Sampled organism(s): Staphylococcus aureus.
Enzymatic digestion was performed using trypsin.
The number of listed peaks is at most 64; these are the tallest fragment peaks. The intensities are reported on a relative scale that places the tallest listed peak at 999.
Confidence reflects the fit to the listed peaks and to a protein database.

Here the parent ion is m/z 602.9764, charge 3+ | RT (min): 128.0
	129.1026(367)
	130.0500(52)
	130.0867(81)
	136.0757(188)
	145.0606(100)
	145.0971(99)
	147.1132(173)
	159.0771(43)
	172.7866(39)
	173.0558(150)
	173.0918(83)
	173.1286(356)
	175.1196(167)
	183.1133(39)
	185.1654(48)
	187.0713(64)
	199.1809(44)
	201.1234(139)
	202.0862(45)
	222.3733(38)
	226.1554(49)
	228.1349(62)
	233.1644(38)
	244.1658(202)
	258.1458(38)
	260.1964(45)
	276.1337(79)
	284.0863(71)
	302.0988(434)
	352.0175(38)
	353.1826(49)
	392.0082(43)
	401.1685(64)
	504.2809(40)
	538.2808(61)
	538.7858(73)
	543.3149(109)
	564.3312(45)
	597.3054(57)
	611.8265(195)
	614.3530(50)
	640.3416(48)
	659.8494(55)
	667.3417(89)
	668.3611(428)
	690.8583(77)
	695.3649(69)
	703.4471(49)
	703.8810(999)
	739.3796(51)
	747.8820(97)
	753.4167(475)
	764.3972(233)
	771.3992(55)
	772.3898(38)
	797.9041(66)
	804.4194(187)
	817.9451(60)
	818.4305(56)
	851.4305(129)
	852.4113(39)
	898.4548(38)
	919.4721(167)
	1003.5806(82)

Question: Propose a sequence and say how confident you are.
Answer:
1) DGEVALFRPEENFKR, 99%

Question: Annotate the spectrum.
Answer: [(175.1196, "y1"), (564.3312, "y4"), (919.4721, "y7"), (538.2808, "y8++"), (611.8265, "y9++"), (668.3611, "y10++"), (703.8810, "y11++"), (753.4167, "y12++"), (817.9451, "y13++"), (173.0558, "b2"), (302.0988, "b3"), (401.1685, "b4"), (659.8494, "y10-NH3++"), (695.3649, "y11-NH3++"), (284.0863, "b3-H2O"), (145.0606, "a2"), (597.3054, "precursor-NH3+++"), (159.0771, "internal GE-CO"), (187.0713, "internal GE"), (538.7858, "y8++ isotope")]

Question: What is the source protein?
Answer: Probable branched-chain-amino-acid aminotransferase (ilvE, P63512), residues 79 to 93.